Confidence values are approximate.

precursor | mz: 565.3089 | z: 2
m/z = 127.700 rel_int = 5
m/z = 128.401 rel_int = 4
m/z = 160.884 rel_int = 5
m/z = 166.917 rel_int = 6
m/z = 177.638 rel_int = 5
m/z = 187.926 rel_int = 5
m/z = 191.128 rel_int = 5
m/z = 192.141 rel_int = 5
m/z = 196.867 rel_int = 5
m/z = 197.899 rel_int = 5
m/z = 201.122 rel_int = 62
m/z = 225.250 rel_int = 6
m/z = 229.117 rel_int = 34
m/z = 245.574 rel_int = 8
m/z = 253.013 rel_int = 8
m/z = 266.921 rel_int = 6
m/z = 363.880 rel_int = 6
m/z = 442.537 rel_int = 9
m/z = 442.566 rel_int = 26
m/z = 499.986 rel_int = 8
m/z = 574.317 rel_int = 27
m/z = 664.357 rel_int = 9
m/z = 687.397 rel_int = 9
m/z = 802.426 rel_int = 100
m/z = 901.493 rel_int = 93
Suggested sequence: DIVDLADQLK 0.90
Elemental formula: C49H84N12O18
Error: +0.5 ppm
Share of listed intensity explained: 71%
Cleavages seen: 4 of 9
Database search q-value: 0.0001
Peak annotations: 574.32 [y5] | 687.40 [y6] | 802.43 [y7] | 901.49 [y8] | 229.12 [b2] | 201.12 [a2]

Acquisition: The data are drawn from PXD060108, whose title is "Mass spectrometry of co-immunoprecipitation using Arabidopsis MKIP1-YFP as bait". Material from Arabidopsis thaliana was analysed. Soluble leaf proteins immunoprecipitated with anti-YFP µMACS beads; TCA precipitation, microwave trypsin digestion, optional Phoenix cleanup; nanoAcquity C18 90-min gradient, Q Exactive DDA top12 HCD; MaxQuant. Sample conditions: strain: Col-0; extract: anti-YFP co-immunoprecipitate. Enzyme: trypsin. Mass spectrometer used: Q Exactive. These are deconvoluted peaks, so an ion of higher charge, the precursor included, can appear at its 1+ m/z.